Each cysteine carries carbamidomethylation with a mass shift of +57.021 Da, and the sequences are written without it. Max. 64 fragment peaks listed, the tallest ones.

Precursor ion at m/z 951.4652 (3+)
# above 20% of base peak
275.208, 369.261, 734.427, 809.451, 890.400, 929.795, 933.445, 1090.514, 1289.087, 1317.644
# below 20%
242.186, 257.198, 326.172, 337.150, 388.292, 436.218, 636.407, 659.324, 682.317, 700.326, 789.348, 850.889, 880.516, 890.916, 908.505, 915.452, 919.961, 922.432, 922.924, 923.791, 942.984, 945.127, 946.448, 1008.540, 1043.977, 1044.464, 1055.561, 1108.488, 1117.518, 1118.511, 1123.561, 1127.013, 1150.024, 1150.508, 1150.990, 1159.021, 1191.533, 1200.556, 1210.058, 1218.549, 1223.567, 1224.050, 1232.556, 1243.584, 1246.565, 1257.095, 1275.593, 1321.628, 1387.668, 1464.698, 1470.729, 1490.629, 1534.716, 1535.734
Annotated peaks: nothing assigned
Candidate: not identified
Precursor neutral mass: 2851.374 Da

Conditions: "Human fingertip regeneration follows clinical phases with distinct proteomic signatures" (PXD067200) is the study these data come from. The sample comes from Homo sapiens. Recorded for this sample: material: wound fluid; clinical group: fingertip amputation wound; treatment: silicone finger cap. Digestion protease: trypsin. The data come from Q Exactive HF.